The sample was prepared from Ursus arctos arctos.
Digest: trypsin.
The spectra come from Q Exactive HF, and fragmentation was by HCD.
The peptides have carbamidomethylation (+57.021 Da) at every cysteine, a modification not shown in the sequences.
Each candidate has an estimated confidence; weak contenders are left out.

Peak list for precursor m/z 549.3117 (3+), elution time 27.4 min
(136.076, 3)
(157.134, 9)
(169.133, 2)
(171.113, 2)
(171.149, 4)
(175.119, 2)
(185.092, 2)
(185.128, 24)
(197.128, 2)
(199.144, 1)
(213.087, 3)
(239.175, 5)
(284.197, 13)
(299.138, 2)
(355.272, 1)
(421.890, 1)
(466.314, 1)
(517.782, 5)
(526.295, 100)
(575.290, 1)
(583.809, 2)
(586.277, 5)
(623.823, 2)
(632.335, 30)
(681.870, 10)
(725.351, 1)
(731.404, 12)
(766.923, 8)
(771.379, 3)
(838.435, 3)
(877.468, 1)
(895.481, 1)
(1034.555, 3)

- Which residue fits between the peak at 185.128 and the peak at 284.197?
  Gap 99.069: valine (V), residue mass 99.068.

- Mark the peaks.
  y9++ 526.30, y11++ 632.34, b2+ 185.13, b3+ 284.20, y13++ 731.40, y12++ 681.87, a2+ 157.13, y14++ 766.92, y5+ 586.28, y9-NH3++ 517.78, internal-VV-CO 171.15, y7-NH3+ 838.44, internal-PD 213.09, y9-NH3+ 1034.56, y1+ 175.12, y10++ 583.81, internal-VP-CO 169.13, y11-NH3++ 623.82, internal-AV 171.11, internal-VP 197.13, internal-PD-CO 185.09, internal-VV 199.14, y6-NH3+ 725.35, internal-PVLR 466.31, y10-NH3++ 575.29

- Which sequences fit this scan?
  IAVVPDPVLRPCPGR
Estimated confidence: 99%

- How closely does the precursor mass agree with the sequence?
  Calculated m/z 549.3117 implies an error of -0.1 ppm.

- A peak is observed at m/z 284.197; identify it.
  That's b3+ at m/z 284.197, in other words the first 3 residues (IAV), charge 1+.